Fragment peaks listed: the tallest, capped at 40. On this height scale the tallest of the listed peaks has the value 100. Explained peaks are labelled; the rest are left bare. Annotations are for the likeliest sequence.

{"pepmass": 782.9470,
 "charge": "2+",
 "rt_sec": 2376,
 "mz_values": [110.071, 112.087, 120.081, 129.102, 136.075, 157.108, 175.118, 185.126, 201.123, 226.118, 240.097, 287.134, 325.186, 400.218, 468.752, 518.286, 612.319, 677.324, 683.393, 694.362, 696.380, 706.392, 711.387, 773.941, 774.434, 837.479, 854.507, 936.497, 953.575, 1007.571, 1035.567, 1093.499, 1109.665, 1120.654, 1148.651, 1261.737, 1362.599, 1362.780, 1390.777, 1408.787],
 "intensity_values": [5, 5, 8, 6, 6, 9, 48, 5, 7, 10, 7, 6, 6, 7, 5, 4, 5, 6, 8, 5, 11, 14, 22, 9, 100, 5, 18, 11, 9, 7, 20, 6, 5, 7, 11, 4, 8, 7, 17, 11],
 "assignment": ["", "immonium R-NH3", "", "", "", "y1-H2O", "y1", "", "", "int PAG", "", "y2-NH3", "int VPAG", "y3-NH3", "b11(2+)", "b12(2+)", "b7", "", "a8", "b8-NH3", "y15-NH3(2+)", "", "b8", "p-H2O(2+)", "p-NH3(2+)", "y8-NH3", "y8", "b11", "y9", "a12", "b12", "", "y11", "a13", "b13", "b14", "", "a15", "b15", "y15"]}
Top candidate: RGAGNGVVPAGVILER 0.99
Elemental formula: C67H117N23O20
Monoisotopic mass: 1563.8845 Da
Precursor error: -3.2 ppm
Matched intensity: 83%
Cleavages seen: 9 of 15
Organism: Homo sapiens

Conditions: Organism(s): Homo sapiens. Recorded for this sample: strain: HEK293; material: cells; extract: total proteome; method: SILAC labelling; fraction: 05. The digest was prepared with trypsin. Fragmentation method: HCD.